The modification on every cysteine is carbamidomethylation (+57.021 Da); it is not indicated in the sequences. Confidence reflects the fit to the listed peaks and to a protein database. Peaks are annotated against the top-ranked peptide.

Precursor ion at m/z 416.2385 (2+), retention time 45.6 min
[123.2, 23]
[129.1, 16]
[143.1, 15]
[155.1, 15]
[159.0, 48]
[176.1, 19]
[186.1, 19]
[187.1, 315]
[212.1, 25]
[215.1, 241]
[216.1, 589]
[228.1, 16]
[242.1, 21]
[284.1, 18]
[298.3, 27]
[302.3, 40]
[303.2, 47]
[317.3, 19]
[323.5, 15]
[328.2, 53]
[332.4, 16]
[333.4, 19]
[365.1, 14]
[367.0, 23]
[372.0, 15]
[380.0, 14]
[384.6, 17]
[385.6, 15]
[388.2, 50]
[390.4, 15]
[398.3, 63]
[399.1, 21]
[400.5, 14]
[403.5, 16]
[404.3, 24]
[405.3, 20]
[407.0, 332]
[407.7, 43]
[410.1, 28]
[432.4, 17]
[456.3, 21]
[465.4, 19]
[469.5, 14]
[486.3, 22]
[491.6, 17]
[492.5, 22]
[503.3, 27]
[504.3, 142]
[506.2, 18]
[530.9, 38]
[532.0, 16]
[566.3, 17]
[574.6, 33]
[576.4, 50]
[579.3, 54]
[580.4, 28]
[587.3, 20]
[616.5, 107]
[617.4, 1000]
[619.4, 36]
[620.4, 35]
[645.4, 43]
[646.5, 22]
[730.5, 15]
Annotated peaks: 187.1: a2, 212.1: y2, 215.1: b2, 328.2: b3, 407.0: parent-H2O(2+), 486.3: y4-H2O, 504.3: y4, 617.4: y5, 620.4: b5
Proposed peptide: TLLYEGK[Label:13C(6)15N(2)]
Match probability: 0.99
Runners-up: none
Mods: a heavy SILAC label on K7
Chemical formula: C32[13C]6H62N6[15N]2O12
Monoisotopic mass: 830.4629 Da
Precursor error: -0.6 ppm
Share of listed intensity explained: 52%
Bond coverage: 3 of 6
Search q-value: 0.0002
From protein: Phosphoribosylaminoimidazole-succinocarboxamide synthase (purC, A6QFS5)
Location: 2-8
Species: Staphylococcus aureus
Order not fixed by the main ion series: T1-L2, Y4-E5, G6-K7

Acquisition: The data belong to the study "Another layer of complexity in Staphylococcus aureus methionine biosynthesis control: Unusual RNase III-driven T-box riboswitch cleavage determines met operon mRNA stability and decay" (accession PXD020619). organism=Staphylococcus aureus subsp. aureus str. Newman. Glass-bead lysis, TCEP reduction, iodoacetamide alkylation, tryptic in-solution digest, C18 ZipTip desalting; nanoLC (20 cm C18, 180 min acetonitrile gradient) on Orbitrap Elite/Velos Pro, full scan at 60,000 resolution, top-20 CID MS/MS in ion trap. Enzyme used for proteolysis: trypsin. The experiment used CID for fragmentation. Fragment masses are of low resolution, good to about 0.5 m/z.